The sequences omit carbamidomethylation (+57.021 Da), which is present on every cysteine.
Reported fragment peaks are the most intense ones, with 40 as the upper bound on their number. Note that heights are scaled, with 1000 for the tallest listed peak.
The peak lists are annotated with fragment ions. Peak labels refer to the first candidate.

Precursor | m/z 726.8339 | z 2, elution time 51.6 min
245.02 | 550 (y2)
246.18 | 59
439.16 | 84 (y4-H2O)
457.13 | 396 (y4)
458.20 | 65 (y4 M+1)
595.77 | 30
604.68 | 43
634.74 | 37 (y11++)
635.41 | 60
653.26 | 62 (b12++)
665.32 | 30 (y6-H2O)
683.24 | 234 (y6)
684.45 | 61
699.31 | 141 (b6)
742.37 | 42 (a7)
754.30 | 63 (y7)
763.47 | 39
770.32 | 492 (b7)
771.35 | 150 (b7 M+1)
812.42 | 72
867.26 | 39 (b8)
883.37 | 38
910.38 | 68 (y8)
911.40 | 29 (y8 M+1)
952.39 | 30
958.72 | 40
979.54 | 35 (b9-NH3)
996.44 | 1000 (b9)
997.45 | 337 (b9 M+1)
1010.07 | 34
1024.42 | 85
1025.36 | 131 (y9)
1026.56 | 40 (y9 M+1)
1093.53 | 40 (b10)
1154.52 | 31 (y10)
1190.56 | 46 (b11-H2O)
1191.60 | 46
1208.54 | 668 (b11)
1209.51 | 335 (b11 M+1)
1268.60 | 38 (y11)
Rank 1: IANEDRAPEPDPE - confident
Formula: C60H93N17O25 | Calculated mass: 1451.6529 Da | Error: +0.3 ppm | Intensity explained: 89% | Precursor neutral mass: 1451.653 Da

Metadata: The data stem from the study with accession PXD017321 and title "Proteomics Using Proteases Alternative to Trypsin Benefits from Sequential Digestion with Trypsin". Origin (species): Schizosaccharomyces pombe OY26. Sample details: strain: oy26; material: whole cell lysate; extract: in-gel digest with GluC. The digesting enzyme was Glu-C. Spectra from LTQ Orbitrap Elite, fragmentation method CID. Low-resolution MS/MS; allow 0.5 m/z on fragment masses.